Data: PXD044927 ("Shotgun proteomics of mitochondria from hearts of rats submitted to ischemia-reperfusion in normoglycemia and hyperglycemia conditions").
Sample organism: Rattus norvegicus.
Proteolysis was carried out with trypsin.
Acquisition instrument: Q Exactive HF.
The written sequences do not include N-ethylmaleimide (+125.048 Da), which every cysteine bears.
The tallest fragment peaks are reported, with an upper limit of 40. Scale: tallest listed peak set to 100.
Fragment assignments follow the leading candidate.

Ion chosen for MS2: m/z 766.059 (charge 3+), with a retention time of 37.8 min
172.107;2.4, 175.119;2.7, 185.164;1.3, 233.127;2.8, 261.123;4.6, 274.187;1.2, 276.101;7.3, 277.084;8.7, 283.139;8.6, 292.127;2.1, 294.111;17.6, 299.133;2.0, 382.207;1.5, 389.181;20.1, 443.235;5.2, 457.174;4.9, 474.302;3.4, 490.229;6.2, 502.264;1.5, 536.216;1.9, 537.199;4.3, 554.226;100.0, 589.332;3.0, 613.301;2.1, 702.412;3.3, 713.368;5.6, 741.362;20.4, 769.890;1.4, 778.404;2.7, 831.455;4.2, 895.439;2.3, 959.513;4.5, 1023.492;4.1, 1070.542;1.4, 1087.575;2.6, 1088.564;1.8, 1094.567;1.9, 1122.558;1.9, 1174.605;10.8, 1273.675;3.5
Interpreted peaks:
175.119  y1+
274.187  y2+
474.302  y4+
589.332  y5+
702.412  y6+
831.455  y7+
959.513  y8+
1087.575  y9+
1174.605  y10+
1273.675  y11+
778.404  y14++
1070.542  y21++
443.235  b5+
613.301  b7+
741.362  b8+
895.439  b10+
1023.492  b11+
1122.558  b12+
769.890  y14-NH3++
713.368  a8+
1094.567  a12+
283.139  internal GQP
299.133  internal P(ox)GQ
382.207  internal PGQV
Rank 1: RGAGTP(ox)GQPGQVSQQELDTVVR
Estimated probability: 75%
Observed mass: 2295.155 Da